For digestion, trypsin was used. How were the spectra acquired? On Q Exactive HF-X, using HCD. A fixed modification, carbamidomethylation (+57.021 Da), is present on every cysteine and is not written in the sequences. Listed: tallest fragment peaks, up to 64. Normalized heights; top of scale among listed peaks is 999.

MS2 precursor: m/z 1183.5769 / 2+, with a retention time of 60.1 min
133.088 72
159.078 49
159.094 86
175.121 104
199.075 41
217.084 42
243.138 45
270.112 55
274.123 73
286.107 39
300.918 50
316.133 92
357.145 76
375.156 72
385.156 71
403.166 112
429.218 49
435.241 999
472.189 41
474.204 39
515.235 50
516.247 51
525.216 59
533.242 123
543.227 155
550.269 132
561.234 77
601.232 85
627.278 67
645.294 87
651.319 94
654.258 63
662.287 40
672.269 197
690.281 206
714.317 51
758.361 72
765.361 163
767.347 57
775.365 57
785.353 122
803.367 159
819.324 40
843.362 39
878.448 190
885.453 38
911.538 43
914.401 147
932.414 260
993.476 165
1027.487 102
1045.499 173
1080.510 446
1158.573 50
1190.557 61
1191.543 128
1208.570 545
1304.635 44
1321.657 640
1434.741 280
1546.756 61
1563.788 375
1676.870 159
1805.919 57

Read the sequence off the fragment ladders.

The uncharged mass of the precursor at m/z 1183.5769 (2+) is 2365.139 Da.

Take water plus a proton (19.018) as the start and read the y series from the C-terminus:
y1 175.121: +156.103 = R
y3 435.241: +260.120 = a gap that fits L/I + M(+15.99), or P + Y (order open)
y4 550.269: +115.028 = D
y5 651.319: +101.050 = T
y6 765.361: +114.042 = N
y7 878.448: +113.087 = L/I
y8 993.476: +115.028 = D
y9 1080.510: +87.034 = S
y10 1208.570: +128.060 = Q
y11 1321.657: +113.087 = L/I
y12 1434.741: +113.084 = L/I
y13 1563.788: +129.047 = E
y14 1676.870: +113.082 = L/I
y15 1805.919: +129.049 = E
Beyond the last y ion, up to the whole peptide (MH+): 560.23 = an unassigned stretch

b series, read from the N-terminus, beginning at a proton (1.007):
b2 159.078: +158.071 = a gap that fits A + S, or G + T (order open)
b4 375.156: +216.078 = a gap that fits D + T, or E + S (order open)
b5 561.234: +186.078 = W
b6 690.281: +129.047 = E
b7 803.367: +113.086 = L/I
b8 932.414: +129.047 = E
b9 1045.499: +113.085 = L/I
b10 1158.573: +113.074 = L/I

These singly charged ions give only part of the sequence: [158.071 Da][216.078 Da]WELELLQSDLNTD[260.120 Da]R. Read L as L or I.

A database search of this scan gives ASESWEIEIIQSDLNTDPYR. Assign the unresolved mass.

158.071: AS, 158.069 by calculation
216.078: ES, 216.075 by calculation
260.120: PY, 260.116 by calculation
Total: 2365.107 Da calculated, 2365.139 Da from the precursor.

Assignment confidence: very high, 99%
Explained peaks:
175.12	y1
435.24	y3
550.27	y4
651.32	y5
765.36	y6
878.45	y7
993.48	y8
1080.51	y9
1208.57	y10
1321.66	y11
1434.74	y12
1563.79	y13
1676.87	y14
1805.92	y15
159.08	b2
375.16	b4
561.23	b5
690.28	b6
803.37	b7
932.41	b8
1045.50	b9
1158.57	b10
533.24	y4-17
1190.56	y10-18
1191.54	y10-17
1304.64	y11-17
1546.76	y13-17
270.11	b3-18
357.15	b4-18
543.23	b5-18
672.27	b6-18
785.35	b7-18
914.40	b8-18
1027.49	b9-18
662.29	a6
199.08	internal-SE-18
217.08	internal-SE
243.14	internal-EI
274.12	internal-SW
316.13	internal-WE
385.16	internal-ESW-18
403.17	internal-ESW
429.22	internal-WEI
159.09	immonium W